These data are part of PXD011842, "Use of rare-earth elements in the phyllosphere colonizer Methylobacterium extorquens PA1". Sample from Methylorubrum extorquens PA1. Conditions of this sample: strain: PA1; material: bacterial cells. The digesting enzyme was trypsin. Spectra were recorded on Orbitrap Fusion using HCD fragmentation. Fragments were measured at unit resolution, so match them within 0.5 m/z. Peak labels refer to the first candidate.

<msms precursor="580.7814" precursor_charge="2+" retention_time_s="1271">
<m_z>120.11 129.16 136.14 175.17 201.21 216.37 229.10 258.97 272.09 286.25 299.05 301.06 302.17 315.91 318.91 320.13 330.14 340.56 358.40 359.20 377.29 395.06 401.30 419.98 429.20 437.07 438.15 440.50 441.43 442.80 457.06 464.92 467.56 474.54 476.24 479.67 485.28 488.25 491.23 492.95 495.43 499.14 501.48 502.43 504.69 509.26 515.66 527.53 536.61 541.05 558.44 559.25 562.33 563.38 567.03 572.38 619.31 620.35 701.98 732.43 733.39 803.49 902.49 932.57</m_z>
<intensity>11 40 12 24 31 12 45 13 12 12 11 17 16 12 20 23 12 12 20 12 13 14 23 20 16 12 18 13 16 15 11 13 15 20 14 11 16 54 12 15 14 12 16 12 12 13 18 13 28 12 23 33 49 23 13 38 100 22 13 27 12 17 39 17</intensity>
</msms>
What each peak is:
y1 +R	175.17
y6	562.33
y7 +G	619.31
y8 +I	732.43
y9 +A	803.49
y10 +E	932.57
b2 +VE	229.10
b4 +EA	429.20
a2	201.21
a4	401.30
a3 or y3-NH3	330.14
y6 M+1	563.38
y7 M+1	620.35
y8 M+1	733.39
First choice: VEEAIGSAGGDR (near certain)
Modifications: none
Chemical formula: C46H77N15O20
Calculated monoisotopic mass: 1159.5469 Da
Mass error: +1.1 ppm
Explained intensity: 32%
Order not fixed by the main ion series: V1-E2, S7-D11